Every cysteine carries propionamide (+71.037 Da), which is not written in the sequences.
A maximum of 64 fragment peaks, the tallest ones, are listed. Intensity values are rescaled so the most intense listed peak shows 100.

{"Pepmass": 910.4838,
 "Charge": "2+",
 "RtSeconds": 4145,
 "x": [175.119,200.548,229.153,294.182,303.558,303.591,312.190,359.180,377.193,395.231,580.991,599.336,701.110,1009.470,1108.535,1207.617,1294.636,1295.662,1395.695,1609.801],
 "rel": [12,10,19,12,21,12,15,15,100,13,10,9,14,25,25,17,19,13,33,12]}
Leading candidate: LPTITSVVVPTGYDW(ox)R
Confidence: strong
Mods: oxidation on W15 | Elemental formula: C84H130N20O25 | Mass error: +0.8 ppm | Share of listed intensity explained: 72% | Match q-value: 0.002 | Neutral mass: 1818.953 Da | Order not shown by the fragments: L1-P2, V9-D14
What each peak is:
175.119 y1
294.182 b3-H2O
312.190 b3
359.180 y2-H2O
377.193 y2
599.336 PTITSV internal
1009.470 y8
1108.535 y9
1207.617 y10
1294.636 y11
1395.695 y12
1609.801 y14

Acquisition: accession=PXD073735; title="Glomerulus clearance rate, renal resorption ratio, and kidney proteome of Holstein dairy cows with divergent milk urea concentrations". Sample organism: Bos taurus. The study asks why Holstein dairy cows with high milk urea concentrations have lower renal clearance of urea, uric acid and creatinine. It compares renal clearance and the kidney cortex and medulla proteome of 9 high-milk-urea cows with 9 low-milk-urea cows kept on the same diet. The sample: strain: German Holstein; material: kidney cortex and medulla; medium: total mixed ration, 15% crude protein. Protease: trypsin. The instrument in this experiment was Q Exactive HF.